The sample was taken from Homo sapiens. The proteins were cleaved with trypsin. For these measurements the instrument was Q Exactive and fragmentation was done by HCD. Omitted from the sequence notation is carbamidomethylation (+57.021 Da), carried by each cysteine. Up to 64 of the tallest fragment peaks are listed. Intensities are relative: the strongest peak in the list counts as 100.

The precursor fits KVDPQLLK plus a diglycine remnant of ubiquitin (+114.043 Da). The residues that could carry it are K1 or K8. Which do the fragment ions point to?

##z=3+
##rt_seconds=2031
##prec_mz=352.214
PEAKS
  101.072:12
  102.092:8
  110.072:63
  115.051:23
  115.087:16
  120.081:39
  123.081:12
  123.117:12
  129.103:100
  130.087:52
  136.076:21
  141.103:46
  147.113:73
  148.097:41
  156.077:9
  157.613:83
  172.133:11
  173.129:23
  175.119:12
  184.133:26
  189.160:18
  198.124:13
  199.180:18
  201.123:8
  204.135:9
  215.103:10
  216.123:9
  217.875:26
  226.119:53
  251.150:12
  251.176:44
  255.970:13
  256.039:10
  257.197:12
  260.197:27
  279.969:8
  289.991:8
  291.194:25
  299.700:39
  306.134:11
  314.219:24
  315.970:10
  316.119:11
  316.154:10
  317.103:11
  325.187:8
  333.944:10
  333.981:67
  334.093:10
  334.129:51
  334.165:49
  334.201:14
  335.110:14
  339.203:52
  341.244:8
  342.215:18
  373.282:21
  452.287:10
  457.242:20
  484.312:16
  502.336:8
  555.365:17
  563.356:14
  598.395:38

Take y1 at 147.113, y4^2 at 251.176 and y5^2 at 299.700: this evidence fits K1 and not K8. So it is K1: K[GG]VDPQLLK.

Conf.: 0.99
Peaks accounted for:
- 147.113: y1
- 260.197: y2
- 373.282: y3
- 251.176: y4^2
- 598.395: y5
- 299.700: y5^2
- 342.215: b2
- 457.242: b3
- 129.103: y1-H2O
- 130.087: y1-NH3
- 484.312: y4-NH3
- 325.187: b2-NH3
- 314.219: a2
- 339.203: internal-PQL
- 452.287: internal-PQLL
- 101.072: imm(Q)